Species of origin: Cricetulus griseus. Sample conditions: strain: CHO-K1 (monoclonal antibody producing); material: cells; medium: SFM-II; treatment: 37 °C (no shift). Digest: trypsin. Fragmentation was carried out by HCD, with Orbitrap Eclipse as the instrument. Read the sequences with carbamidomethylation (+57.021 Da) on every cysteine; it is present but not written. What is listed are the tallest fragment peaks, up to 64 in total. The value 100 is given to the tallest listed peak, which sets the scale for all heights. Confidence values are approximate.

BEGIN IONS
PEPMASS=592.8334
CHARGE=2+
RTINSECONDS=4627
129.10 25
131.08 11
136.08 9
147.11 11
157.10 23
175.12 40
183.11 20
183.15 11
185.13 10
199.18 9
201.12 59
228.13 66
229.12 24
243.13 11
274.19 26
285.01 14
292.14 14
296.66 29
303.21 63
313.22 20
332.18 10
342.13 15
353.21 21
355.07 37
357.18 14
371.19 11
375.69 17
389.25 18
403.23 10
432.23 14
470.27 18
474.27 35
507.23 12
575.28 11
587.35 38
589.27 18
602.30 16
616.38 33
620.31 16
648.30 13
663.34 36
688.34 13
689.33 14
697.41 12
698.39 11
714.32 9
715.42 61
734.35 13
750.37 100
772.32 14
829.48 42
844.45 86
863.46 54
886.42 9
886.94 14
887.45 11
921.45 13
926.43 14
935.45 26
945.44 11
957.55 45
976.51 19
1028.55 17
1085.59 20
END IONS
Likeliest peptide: VGALEQLAEVR
Estimated probability: 99%
Mods: none
Chemical formula: C51H89N15O17
Theoretical neutral mass: 1183.6561 Da
Precursor error: -3.2 ppm
Matched intensity: 34%
Bonds covered: 10 of 10
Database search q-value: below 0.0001
Fragment assignments: 129.10 -> a2; 157.10 -> b2; 175.12 -> y1; 228.13 -> b3; 274.19 -> y2; 371.19 -> LEQ internal; 403.23 -> y3; 470.27 -> y8-18^2+; 474.27 -> y4; 587.35 -> y5; 697.41 -> y6-18; 698.39 -> y6-17; 715.42 -> y6; 844.45 -> y7; 957.55 -> y8; 1085.59 -> y10
Looks chimeric with: LPGHAGSINEVAFHPDEPIILSASSDKR, charge 5, m/z 592.31; its peaks: 303.21 -> y2; 620.31 -> b7; 663.34 -> y6; 750.37 -> y7; 863.46 -> y8